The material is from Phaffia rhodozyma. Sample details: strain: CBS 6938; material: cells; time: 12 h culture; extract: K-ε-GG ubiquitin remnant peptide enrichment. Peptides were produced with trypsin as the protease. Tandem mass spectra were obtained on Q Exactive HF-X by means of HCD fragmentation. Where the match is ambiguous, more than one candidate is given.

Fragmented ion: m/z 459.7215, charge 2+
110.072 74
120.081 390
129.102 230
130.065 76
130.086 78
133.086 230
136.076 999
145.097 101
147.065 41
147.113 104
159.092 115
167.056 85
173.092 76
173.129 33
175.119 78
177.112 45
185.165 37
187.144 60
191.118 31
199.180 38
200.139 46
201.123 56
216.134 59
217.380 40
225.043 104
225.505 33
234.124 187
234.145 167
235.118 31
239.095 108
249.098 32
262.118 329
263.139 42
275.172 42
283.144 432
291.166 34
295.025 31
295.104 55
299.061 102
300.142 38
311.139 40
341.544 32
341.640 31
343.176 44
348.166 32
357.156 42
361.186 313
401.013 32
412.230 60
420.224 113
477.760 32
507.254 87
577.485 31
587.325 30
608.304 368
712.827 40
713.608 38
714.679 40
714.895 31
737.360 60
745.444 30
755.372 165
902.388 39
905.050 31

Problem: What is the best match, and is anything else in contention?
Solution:
#1 YFTSWSK, probability 0.99

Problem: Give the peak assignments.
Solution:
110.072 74 n/a
120.081 390 imm(F)
129.102 230 y1-H2O
130.065 76 n/a
130.086 78 y1-NH3
133.086 230 n/a
136.076 999 imm(Y)
145.097 101 n/a
147.065 41 n/a
147.113 104 y1
159.092 115 imm(W)
167.056 85 n/a
173.092 76 n/a
173.129 33 n/a
175.119 78 n/a
177.112 45 n/a
185.165 37 n/a
187.144 60 n/a
191.118 31 n/a
199.180 38 n/a
200.139 46 n/a
201.123 56 n/a
216.134 59 y2-H2O
217.380 40 n/a
225.043 104 n/a
225.505 33 n/a
234.124 187 n/a
234.145 167 y2
235.118 31 n/a
239.095 108 n/a
249.098 32 n/a
262.118 329 n/a
263.139 42 n/a
275.172 42 n/a
283.144 432 a2
291.166 34 n/a
295.025 31 n/a
295.104 55 n/a
299.061 102 n/a
300.142 38 n/a
311.139 40 b2
341.544 32 n/a
341.640 31 n/a
343.176 44 n/a
348.166 32 n/a
357.156 42 n/a
361.186 313 n/a
401.013 32 n/a
412.230 60 n/a
420.224 113 y3
477.760 32 n/a
507.254 87 y4
577.485 31 n/a
587.325 30 n/a
608.304 368 y5
712.827 40 n/a
713.608 38 n/a
714.679 40 n/a
714.895 31 n/a
737.360 60 y6-H2O
745.444 30 n/a
755.372 165 y6
902.388 39 n/a
905.050 31 n/a

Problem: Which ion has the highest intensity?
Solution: That's imm(Y) at m/z 136.076, in other words the immonium ion of tyrosine.

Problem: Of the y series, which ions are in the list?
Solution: y1, y2, y3, y4, y5 and y6.

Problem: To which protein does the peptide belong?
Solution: Glutamine-dependent NAD(+) synthetase (A0A0F7SLU4), residues 127 to 133.

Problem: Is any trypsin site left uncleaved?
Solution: No.